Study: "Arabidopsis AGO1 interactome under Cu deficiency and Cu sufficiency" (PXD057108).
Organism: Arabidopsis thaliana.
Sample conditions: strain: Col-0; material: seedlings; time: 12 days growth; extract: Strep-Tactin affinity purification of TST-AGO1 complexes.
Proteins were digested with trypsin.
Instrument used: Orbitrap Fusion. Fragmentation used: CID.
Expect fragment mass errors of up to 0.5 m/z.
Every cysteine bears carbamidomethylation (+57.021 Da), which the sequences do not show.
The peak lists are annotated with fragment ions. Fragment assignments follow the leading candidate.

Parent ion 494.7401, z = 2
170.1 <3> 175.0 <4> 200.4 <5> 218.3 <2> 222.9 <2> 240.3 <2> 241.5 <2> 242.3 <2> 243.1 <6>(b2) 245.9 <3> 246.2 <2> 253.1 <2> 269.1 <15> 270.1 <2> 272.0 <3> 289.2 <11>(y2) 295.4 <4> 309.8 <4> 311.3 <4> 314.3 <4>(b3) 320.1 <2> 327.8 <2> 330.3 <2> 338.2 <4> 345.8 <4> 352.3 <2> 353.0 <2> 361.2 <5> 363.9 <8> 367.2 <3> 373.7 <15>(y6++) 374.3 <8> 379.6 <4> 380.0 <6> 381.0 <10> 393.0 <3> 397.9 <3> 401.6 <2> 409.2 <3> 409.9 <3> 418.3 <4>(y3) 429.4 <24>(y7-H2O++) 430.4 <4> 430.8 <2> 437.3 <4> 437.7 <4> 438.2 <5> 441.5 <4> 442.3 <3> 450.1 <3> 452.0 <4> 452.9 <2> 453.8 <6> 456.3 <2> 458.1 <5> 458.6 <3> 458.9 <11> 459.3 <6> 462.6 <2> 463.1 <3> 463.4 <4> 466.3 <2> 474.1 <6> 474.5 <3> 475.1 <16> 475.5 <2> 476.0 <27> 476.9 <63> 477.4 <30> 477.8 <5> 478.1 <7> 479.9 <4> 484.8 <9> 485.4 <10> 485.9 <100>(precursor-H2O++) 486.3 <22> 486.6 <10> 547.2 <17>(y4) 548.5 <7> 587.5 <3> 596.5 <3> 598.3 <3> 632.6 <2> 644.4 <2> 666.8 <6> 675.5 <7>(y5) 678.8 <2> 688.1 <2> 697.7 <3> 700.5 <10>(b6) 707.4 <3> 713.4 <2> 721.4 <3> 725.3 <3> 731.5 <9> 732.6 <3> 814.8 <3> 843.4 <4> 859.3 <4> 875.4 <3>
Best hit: [+42.0106]-AEAKEENR, 99%
Monoisotopic mass: 987.4621 Da
Explained intensity: 28%
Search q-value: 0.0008